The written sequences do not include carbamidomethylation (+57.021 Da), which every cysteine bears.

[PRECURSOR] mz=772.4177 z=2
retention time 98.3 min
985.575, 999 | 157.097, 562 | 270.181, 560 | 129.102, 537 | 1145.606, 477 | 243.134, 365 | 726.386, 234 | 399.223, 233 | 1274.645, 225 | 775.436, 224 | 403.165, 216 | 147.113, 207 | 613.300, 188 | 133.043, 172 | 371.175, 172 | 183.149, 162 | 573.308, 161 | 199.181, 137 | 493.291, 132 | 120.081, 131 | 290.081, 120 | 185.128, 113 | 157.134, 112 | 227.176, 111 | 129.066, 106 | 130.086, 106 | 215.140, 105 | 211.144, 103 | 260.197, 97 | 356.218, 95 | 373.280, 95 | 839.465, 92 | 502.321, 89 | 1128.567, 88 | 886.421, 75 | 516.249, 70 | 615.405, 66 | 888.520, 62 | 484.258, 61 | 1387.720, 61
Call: (carb)-ILECPICLELIK
Match probability: 99%
Alternatives: none close
PTMs: carbamylation on the N-terminus
Precursor mass error: +3.8 ppm
Observed mass: 1542.821 Da
Residues the ladder does not order: none
Interpreted peaks: 147.113 y1 | 260.197 y2 | 373.280 y3 | 502.321 y4 | 615.405 y5 | 775.436 y6 | 888.520 y7 | 985.575 y8 | 493.291 y8^2 | 1145.606 y9 | 573.308 y9^2 | 1274.645 y10 | 1387.720 y11 | 157.097 b1 | 270.181 b2 | 399.223 b3 | 130.086 y1-NH3 | 1128.567 y9-NH3 | 129.102 a1 | 183.149 internal PI-CO | 199.181 internal LI-CO | 211.144 internal PI | 215.140 internal LE-CO | 227.176 internal LI | 243.134 internal LE | 290.081 internal EC | 356.218 internal LEL | 371.175 internal CPI | 403.165 internal LEC | 484.258 internal PICL | 516.249 internal ICLE | 613.300 internal PICLE | 726.386 internal PICLEL | 133.043 imm. C(cam)

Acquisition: The sample material stems from Homo sapiens. Sample details: strain: U2OS; treatment: hydroxyurea; time: 24 h; extract: His10-SUMO-2 conjugate purification (denaturing). Digest: trypsin. The peptide ions were fragmented by HCD.